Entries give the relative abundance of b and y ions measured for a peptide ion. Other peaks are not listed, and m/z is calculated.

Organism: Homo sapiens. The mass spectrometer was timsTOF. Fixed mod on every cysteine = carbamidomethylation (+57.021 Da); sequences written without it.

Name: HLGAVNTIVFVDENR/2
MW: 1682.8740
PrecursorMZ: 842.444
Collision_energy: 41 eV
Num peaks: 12
251.150 82 b2
308.172 65 b3
418.204 66 y3
478.277 100 b5
592.320 69 b6
779.368 43 y6
806.452 71 b8
878.437 69 y7
905.520 55 b9
1206.611 28 y10
1433.738 44 y13
1546.822 35 y14

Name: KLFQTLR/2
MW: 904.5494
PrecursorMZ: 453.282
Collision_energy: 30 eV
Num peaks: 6
389.251 24 y3
389.255 31 b3
517.309 15 y4
517.313 34 b4
664.378 100 y5
777.462 47 y6

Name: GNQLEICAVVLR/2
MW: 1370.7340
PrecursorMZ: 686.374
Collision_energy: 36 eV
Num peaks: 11
288.203 71 y2
387.271 13 y3
486.340 59 y4
542.257 14 b5
557.377 84 y5
655.341 100 b6
717.408 78 y6
830.492 100 y7
959.534 79 y8
985.477 50 b9
1072.618 33 y9

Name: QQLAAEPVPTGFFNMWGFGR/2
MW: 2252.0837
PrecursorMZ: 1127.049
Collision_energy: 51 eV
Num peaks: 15
257.124 62 b2
370.208 100 b3
379.209 57 y3
436.230 55 y4
441.246 86 b4
512.283 70 b5
622.310 65 y5
641.325 54 b6
753.350 81 y6
837.446 51 b8
867.393 35 y7
1014.461 53 y8
1035.547 58 b10
1416.652 58 y12
1612.773 18 y14

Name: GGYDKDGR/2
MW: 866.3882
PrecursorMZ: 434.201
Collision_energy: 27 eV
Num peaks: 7
232.140 70 y2
278.114 100 b3
347.167 30 y3
475.262 93 y4
590.289 83 y5
636.262 32 b6
753.353 58 y6

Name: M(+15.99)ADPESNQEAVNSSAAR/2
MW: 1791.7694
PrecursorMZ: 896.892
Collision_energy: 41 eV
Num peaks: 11
334.107 100 b3
491.257 28 y5
560.202 42 b5
605.300 58 y6
647.234 33 b6
761.277 72 b7
775.406 51 y8
889.336 34 b8
904.448 34 y9
1032.507 38 y10
1233.582 24 y12

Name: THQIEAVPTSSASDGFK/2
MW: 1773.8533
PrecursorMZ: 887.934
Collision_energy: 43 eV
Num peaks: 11
367.172 70 b3
466.230 86 y4
480.257 38 b4
609.299 100 b5
624.299 44 y6
680.336 81 b6
779.405 76 b7
899.411 60 y9
996.463 52 y10
1095.532 75 y11
1295.611 47 y13